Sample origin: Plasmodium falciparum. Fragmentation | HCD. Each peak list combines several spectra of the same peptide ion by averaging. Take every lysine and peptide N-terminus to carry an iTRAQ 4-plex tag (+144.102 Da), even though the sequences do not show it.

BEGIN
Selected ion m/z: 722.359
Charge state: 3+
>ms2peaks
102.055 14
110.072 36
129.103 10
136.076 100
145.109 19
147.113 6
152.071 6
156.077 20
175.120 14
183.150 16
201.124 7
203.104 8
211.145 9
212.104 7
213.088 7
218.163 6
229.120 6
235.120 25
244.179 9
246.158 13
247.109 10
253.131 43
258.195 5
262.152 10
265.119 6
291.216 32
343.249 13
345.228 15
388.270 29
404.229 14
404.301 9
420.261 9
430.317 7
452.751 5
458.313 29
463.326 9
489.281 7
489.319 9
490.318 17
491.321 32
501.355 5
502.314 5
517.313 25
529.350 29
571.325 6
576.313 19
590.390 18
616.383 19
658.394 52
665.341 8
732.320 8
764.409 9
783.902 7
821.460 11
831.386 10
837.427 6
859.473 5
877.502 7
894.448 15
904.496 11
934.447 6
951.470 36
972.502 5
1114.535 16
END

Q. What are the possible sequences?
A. TVLAEYTEYGGNFSNISR
Est. probability: 99%
Alternatives: none

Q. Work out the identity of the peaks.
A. 102.055: immonium E, 136.076: immonium Y, 145.109: cleaved tag, 175.120: y(1), 201.124: int. IS, 218.163: a(1), 246.158: b(1), 247.109: int. YT-H2O, 262.152: y(2), 265.119: int. YT, 345.228: b(2), 430.317: a(3), 458.313: b(3), 489.281: y(4), 501.355: a(4), 529.350: b(4), 576.313: y(5), 658.394: b(5), 821.460: b(6), 837.427: y(7), 894.448: y(8), 904.496: b(7)-H2O, 934.447: y(9)-NH3, 951.470: y(9), 1114.535: y(10)

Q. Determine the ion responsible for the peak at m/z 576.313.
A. m/z 576.313: y(5), the last 5 residues (SNISR), charge 1+.

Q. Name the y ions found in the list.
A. y1, y2, y4, y5, y7, y8, y9 and y10.

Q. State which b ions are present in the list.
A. b1, b2, b3, b4, b5 and b6.